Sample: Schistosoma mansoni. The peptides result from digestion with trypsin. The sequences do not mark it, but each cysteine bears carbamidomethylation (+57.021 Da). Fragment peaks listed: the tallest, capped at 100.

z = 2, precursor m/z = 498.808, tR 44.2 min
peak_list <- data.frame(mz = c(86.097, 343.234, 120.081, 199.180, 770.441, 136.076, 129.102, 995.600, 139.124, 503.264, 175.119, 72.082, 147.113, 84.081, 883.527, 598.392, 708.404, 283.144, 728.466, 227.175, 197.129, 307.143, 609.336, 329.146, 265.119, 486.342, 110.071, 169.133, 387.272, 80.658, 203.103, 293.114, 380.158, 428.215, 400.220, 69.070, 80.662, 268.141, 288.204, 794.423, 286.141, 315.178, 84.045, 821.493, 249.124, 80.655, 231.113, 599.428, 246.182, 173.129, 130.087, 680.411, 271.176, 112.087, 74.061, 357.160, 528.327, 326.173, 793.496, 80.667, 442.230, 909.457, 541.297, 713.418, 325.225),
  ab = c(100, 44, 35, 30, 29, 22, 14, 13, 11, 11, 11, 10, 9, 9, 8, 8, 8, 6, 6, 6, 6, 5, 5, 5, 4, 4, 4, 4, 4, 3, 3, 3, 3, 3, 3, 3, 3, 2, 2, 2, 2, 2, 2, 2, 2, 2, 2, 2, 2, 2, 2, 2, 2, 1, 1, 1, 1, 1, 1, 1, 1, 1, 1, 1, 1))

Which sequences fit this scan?
ILGDVGVPVK [99%]

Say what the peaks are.
147.113 [y1]; 246.182 [y2]; 343.234 [y3]; 598.392 [y6]; 713.418 [y7]; 770.441 [y8]; 883.527 [y9]; 227.175 [b2]; 129.102 [y1-H2O]; 130.087 [y1-NH3]; 325.225 [y3-H2O]; 199.180 [a2]; 169.133 [int VP-CO]; 197.129 [int VP]; 286.141 [int LGD]; 329.146 [int GDVG]; 72.082 [imm V]; 84.081 [imm K-NH3]; 86.097 [imm L/I]

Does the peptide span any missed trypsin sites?
No, none.

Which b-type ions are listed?
b2.